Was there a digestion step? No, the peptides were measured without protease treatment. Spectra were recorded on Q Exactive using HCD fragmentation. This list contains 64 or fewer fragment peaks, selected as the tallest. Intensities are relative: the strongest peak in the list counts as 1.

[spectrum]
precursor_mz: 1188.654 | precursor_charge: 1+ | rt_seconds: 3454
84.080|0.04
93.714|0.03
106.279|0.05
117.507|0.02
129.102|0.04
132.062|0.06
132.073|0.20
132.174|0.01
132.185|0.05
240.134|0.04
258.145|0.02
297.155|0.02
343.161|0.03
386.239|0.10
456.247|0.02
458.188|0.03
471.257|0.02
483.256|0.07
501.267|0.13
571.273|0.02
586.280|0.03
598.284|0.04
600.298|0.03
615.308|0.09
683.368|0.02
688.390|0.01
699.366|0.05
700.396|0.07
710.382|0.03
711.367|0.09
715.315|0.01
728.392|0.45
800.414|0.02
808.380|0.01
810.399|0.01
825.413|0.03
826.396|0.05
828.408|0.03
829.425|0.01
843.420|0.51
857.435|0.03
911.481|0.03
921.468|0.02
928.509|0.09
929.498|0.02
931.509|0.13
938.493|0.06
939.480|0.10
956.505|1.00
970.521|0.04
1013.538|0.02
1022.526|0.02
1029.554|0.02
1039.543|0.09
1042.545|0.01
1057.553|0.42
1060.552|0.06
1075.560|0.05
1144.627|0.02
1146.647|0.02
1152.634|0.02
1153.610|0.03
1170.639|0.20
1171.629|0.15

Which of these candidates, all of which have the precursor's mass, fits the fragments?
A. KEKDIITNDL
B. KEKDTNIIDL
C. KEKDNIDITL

KEKDNIDITL, labeled C. Count of matched b and y ions: 7 for A, 8 for B and 11 for C.

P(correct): 99%
Fragment assignments:
Imm-K-17	84.080
b2	258.145
DNI internal	343.161
b3	386.239
NIDI internal	456.247
DNID internal	458.188
KDNI internal	471.257
b4	501.267
b5-17	598.284
b5	615.308
y6	688.390
a6	700.396
b6-18	710.382
b6-17	711.367
b6	728.392
b7-18	825.413
b7-17	826.396
b7	843.420
a8	928.509
y8	931.509
b8-18	938.493
b8-17	939.480
b8	956.505
a9	1029.554
b9-18	1039.543
y9-18	1042.545
b9	1057.553
y9	1060.552
precursor-18	1170.639
precursor-17	1171.629